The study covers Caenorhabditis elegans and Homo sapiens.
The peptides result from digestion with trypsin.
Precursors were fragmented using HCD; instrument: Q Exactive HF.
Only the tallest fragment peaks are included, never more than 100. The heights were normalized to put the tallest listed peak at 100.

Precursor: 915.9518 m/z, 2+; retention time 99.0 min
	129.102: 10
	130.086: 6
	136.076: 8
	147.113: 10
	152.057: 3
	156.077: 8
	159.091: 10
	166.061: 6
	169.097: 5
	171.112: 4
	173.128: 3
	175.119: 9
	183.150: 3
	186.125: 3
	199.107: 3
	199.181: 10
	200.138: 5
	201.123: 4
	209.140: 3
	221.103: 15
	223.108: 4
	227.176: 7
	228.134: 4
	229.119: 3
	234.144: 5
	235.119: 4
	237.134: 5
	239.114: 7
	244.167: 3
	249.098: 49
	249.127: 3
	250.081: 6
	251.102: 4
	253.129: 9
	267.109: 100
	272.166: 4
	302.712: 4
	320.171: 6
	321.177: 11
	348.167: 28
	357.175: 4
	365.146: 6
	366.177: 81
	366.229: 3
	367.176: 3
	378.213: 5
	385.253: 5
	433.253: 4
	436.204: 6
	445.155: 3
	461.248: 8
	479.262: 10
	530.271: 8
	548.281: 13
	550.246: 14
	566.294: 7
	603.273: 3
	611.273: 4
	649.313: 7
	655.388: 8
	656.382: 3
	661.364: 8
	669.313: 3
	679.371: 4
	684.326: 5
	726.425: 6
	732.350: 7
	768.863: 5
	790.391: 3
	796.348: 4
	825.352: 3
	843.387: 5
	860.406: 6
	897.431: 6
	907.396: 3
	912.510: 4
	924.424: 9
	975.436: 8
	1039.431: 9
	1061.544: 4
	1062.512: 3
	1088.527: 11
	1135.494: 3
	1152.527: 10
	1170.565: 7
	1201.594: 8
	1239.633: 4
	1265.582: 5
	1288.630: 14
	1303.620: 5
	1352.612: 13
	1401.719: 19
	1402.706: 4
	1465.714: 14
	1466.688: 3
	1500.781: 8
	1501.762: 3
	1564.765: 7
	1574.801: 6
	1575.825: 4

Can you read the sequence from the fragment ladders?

The neutral mass is 1829.889 Da for the 2+ precursor at m/z 915.9518.

y ions in order from the C-terminus, measured from water plus a proton (19.018):
y1 147.113: +128.095 = K
y2 234.144: +87.031 = S
y3 321.177: +87.033 = S
y4 436.204: +115.027 = D
y5 550.246: +114.042 = N
y6 649.313: +99.067 = V
y7 796.348: +147.035 = M(+15.99)
y8 924.424: +128.076 = Q
y9 1039.431: +115.007 = D
y10 1152.527: +113.096 = L/I
y ion 1465.714: +313.187 = residues not identified by this step
y ion 1564.765: +99.051 = V
How far from the last y ion to MH+? 266.13 = residues not identified by this step

b ions read from the N-terminal end; the starting point is a proton (1.007):
b2 267.109: +266.102 = a mass that would fit E + H
b3 366.177: +99.068 = V
b4 479.262: +113.085 = L/I
b5 566.294: +87.032 = S
b6 679.371: +113.077 = L/I

What the steps support is [266.102 Da]VLSLLDQM[Oxidation]VNDSSK; they leave the rest open. Each L may be isoleucine.

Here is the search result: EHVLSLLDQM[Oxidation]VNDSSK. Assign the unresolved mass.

EH accounts for the 266.102 gap (calc. 266.102).
Peptide mass: 1829.883 Da (calculated).

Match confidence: very strong
Annotated peaks: y_1-H2O = 129.10; y_1-NH3 = 130.09; y_1 = 147.11; internal LS-CO = 173.13; internal LL-CO = 199.18; internal LS = 201.12; internal HV-CO = 209.14; internal LL = 227.18; internal LD = 229.12; y_2 = 234.14; internal HV = 237.13; a_2 = 239.11; b_2-H2O = 249.10; b_2 = 267.11; y_3 = 321.18; b_3-H2O = 348.17; internal LDQ = 357.18; b_3 = 366.18; y_4 = 436.20; b_4-H2O = 461.25; b_4 = 479.26; b_5-H2O = 548.28; y_5 = 550.25; b_5 = 566.29; y_6 = 649.31; b_6-H2O = 661.36; b_6 = 679.37; y_7-CH4SO = 732.35; y_7 = 796.35; y_8-CH4SO = 860.41; y_8-NH3 = 907.40; y_8 = 924.42; y_9-CH4SO = 975.44; y_9 = 1039.43; y_10-CH4SO = 1088.53; y_10-NH3 = 1135.49; y_10 = 1152.53; y_11 = 1265.58; y_12-CH4SO = 1288.63; y_12 = 1352.61; y_13-CH4SO = 1401.72; y_13 = 1465.71; y_14-CH4SO = 1500.78; y_14 = 1564.77